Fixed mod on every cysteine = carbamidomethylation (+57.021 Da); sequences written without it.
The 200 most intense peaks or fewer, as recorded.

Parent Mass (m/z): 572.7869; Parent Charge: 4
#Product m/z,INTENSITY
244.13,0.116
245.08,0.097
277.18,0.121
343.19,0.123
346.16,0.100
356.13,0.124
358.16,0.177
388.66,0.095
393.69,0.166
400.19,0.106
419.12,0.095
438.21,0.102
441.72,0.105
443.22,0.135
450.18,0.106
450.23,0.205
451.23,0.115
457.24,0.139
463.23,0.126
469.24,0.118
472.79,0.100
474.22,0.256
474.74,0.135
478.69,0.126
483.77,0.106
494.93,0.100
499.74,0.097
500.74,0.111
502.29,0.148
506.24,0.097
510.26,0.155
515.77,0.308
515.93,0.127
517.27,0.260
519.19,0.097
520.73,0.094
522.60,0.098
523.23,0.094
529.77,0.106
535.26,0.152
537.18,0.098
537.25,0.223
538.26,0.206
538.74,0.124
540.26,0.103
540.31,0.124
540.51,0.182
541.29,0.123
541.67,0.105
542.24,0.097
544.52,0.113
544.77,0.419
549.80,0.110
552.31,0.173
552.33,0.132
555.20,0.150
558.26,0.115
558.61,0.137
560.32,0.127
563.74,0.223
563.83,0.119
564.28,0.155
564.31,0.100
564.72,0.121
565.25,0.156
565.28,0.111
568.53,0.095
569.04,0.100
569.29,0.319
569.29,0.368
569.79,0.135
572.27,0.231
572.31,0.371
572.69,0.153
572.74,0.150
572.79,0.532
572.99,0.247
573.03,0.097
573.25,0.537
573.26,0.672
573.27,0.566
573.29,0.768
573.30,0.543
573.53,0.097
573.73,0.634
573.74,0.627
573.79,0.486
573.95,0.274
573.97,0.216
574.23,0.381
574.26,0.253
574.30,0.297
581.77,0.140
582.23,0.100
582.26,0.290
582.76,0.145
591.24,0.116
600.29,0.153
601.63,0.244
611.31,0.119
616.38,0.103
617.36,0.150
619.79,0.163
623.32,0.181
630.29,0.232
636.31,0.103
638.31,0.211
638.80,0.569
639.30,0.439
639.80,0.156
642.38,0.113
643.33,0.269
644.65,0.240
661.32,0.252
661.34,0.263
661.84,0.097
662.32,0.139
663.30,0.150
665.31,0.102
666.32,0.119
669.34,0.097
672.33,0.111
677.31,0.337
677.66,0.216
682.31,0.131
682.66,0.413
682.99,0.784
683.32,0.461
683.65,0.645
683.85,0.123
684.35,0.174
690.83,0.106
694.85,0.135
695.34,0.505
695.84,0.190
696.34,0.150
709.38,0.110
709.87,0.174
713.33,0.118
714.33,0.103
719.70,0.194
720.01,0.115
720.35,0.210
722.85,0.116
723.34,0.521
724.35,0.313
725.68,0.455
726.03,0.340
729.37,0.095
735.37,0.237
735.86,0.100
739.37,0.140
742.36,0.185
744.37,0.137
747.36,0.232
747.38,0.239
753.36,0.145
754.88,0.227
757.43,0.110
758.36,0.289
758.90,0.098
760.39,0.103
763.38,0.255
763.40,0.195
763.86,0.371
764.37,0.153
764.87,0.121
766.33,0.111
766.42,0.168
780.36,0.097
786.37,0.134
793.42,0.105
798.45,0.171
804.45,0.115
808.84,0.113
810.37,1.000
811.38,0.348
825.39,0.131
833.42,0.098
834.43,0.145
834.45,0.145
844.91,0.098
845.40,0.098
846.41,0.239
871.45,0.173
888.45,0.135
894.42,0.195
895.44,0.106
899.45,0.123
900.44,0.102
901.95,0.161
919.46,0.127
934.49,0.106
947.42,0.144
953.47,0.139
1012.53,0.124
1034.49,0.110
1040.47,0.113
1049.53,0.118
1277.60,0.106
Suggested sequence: LKDELYHIISQ[Deamidated]HSGQSFER - high
Bonds covered: 15 of 18
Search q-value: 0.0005
Observed mass: 2287.118 Da
Stretches of unproven order: L5-Y6, F17-R19
Fragment assignments:
451.23: y3
538.26: y4
666.32: y5
723.34: y6
810.37: y7
947.42: y8
474.22: y8(2+)
538.74: y9(2+)
582.26: y10(2+)
638.80: y11(2+)
695.34: y12(2+)
763.86: y13(2+)
901.95: y15(2+)
601.63: y15(3+)
644.65: y16(3+)
682.99: y17(3+)
725.68: y18(3+)
899.45: b7
450.23: b7(2+)
1012.53: b8
522.60: b13(3+)
919.46: b16(2+)
630.29: y11-17(2+)
754.88: y13-18(2+)
469.24: b4-17
441.72: b7-17(2+)
568.53: precursor-17(4+)
572.79: precursor(4+)
763.38: precursor(3+)
358.16: int(DEL)
582.76: y10(2+) isotope
639.30: y11(2+) isotope
639.80: y11(2+) 2nd isotope
683.32: y17(3+) isotope
683.65: y17(3+) 2nd isotope
695.84: y12(2+) isotope
696.34: y12(2+) 2nd isotope
811.38: y7 isotope

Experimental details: The sample was taken from Flavobacterium sp. F52. Sample conditions: strain: DSM2064 (UW101); material: whole cells; medium: minimal A medium with xyloglucan. Enzymatic digestion was performed using trypsin. Instrument: Orbitrap Fusion.